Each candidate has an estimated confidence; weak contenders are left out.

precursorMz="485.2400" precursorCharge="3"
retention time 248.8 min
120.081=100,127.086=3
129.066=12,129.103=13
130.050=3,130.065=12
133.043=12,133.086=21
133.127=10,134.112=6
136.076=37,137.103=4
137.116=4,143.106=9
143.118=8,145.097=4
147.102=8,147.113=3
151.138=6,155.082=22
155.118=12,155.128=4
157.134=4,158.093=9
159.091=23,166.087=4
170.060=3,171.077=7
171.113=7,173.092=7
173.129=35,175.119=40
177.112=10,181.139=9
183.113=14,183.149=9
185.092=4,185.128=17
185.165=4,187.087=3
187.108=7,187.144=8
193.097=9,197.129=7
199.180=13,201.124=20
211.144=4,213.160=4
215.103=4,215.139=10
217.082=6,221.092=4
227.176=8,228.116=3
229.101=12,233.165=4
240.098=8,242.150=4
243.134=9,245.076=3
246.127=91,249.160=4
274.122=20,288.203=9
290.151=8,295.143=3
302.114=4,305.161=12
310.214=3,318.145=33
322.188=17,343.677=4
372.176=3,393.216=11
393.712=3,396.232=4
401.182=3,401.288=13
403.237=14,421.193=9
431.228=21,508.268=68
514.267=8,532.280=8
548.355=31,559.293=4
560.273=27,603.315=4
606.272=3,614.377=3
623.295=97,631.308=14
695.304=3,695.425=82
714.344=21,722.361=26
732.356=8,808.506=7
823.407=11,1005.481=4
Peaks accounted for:
y1 +R	175.119
y2 +F	322.188
y3 +W	508.268
y4 +D	623.295
y5 +V	722.361
y6 +T	823.407
b2 +PG	155.082
b3 +Y	318.145
b4 +L	431.228
b5 +E	560.273
b6 +A	631.308
b7 +T	732.356
y1-NH3	158.093
y2-NH3	305.161
y3-NH3(2+)	246.127
y4-NH3	606.272
y8-H2O	1005.481
b7-H2O	714.344
a2	127.086
a3	290.151
a4	403.237
a5	532.280
a6	603.315
internal AT-CO	145.097
internal AT	173.092
internal TV-CO	173.129
internal TV-H2O	183.113
internal VD-CO	187.108
internal GY-CO	193.097
internal TV	201.124
internal VD	215.103
internal LE-CO	215.139
internal GY	221.092
internal LE	243.134
internal DW	302.114
internal VDW	401.182
imm F	120.081
imm Y	136.076
imm W	159.091
Best hit: PGYLEATVDWFR 90%
PTMs: none
Chemical formula: C69H96N16O19
Calculated mass: 1452.7038 Da
Mass error: -3.8 ppm
Matched intensity: 61%
Bonds covered: 10 of 11
Measured neutral mass: 1452.698 Da

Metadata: This sample is of Homo sapiens origin. Sample details: strain: RPE-1; material: cells. Proteolytic enzyme: trypsin. Fragmentation technique: HCD.